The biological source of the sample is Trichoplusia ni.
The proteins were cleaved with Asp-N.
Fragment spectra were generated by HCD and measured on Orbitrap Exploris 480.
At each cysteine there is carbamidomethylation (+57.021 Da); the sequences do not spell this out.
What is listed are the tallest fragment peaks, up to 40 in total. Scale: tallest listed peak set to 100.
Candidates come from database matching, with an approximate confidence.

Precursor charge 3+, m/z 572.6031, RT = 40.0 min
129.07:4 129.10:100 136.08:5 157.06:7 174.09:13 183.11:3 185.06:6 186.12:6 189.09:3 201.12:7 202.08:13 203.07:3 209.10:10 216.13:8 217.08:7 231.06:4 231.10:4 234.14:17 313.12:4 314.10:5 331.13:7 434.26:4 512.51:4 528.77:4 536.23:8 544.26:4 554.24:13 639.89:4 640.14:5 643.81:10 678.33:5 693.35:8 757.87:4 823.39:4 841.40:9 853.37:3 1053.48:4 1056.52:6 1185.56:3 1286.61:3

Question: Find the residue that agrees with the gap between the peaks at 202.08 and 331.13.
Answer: For a gap of 129.05, the match is glutamate (E), with residue mass 129.04.

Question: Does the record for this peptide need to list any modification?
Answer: No modification to report.

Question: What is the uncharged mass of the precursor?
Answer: The value is 1714.787 Da, the product of (m/z − 1.00728) and 3.

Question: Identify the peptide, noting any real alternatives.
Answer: NSEVTESKYEDSLKS
Match confidence: 99%

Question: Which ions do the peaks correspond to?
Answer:
m/z 136.08: imm(Y)
m/z 174.09: a2
m/z 183.11: VT-H2O internal
m/z 185.06: b2-NH3
m/z 189.09: SE-CO internal
m/z 201.12: VT internal
m/z 202.08: b2
m/z 203.07: DS internal
m/z 216.13: y2-H2O
m/z 217.08: SE internal
m/z 231.10: TE internal
m/z 234.14: y2
m/z 313.12: b3-H2O
m/z 314.10: b3-NH3
m/z 331.13: b3
m/z 434.26: y4
m/z 528.77: y9(2+)
m/z 643.81: y11(2+)
m/z 678.33: y6
m/z 693.35: y12(2+)
m/z 757.87: y13(2+)
m/z 823.39: y7-H2O
m/z 841.40: y7
m/z 1056.52: y9
m/z 1185.56: y10
m/z 1286.61: y11

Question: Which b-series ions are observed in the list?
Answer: b2 and b3.

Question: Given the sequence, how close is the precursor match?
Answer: The theoretical value, m/z 572.6039, yields a relative error of -1.3 ppm.

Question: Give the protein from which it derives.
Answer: Kinesin-like protein KIF20B isoform X1 (LOC113499871, A0A7E5W7P1), residues 729 to 743.